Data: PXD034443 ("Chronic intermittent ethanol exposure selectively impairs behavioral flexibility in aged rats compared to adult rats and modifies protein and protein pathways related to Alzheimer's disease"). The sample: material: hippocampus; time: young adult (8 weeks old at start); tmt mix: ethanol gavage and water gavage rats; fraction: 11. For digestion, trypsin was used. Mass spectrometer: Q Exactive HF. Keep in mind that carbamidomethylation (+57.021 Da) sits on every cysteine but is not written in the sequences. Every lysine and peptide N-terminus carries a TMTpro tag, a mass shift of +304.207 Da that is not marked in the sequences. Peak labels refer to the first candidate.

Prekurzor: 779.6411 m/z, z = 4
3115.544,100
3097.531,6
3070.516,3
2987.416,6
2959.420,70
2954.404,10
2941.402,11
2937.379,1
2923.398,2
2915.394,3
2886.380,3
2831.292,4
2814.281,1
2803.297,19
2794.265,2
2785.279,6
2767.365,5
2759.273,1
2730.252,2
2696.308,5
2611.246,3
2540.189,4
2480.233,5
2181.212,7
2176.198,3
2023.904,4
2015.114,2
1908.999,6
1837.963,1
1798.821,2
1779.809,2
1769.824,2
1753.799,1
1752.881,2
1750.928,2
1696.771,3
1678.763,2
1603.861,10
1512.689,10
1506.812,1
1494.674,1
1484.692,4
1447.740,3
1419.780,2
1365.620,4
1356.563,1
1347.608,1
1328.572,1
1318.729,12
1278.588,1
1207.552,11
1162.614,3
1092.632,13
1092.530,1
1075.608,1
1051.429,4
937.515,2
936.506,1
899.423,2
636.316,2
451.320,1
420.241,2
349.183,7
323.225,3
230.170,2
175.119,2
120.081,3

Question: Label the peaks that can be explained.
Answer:
120.081 F immonium
175.119 y1
349.183 y3
420.241 b1
636.316 b3
1075.608 y7-NH3
1092.530 b7
1092.632 y7
1207.552 b8
1278.588 b9
1318.729 y9
1347.608 b10-H2O
1365.620 b10
1419.780 y10
1484.692 a11
1494.674 b11-H2O
1506.812 y11
1512.689 b11
1603.861 y12
1678.763 b13-H2O
1696.771 b13
1750.928 y13
1779.809 b14-H2O
1837.963 y14
1908.999 y15
2023.904 b16
2480.233 y20
2696.308 y22
2767.365 b20
2923.398 b22-H2O
3115.544 precursor

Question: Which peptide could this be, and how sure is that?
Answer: DSEGRNEDASFPSTPEPVKDSSR
Conf.: very strong
Alternative assignments: nothing close

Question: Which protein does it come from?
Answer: Reticulon-4 (Rtn4, Q9JK11), residues 416 to 438.